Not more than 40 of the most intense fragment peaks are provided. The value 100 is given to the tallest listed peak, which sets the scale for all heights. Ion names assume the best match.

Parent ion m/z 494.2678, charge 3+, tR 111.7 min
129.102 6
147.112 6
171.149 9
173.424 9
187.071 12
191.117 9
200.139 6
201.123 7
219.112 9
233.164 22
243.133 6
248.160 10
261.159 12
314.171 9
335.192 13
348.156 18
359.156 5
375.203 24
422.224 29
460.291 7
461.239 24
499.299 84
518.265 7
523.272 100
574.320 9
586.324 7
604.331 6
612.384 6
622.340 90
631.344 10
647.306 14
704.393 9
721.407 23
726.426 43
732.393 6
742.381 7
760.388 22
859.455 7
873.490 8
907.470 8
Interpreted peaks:
147.11  y1
248.16  y2
335.19  y3
422.22  y4
523.27  y5
622.34  y6
721.41  y7
907.47  y9
219.11  b2
348.16  b3
461.24  b4
574.32  b5
631.34  b6
760.39  b7
859.46  b8
129.10  y1-H2O
604.33  y6-H2O
742.38  b7-H2O
191.12  a2
732.39  a7
187.07  int GE
201.12  int VT
243.13  int EL
314.17  int AEL
Ranked matches:
1) FAELLGEVVTSSTK [0.99]
Calculated monoisotopic mass: 1479.7821 Da
Error: -0.3 ppm
Bond coverage: 12 of 13
Measured neutral mass: 1479.782 Da

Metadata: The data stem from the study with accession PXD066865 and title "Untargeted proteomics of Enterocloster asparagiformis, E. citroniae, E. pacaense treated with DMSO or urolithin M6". Sample details: material: cell lysate; treatment: vehicle (DMSO); time: 4 h. The protease used was trypsin. What were the spectra measured on? Orbitrap Fusion.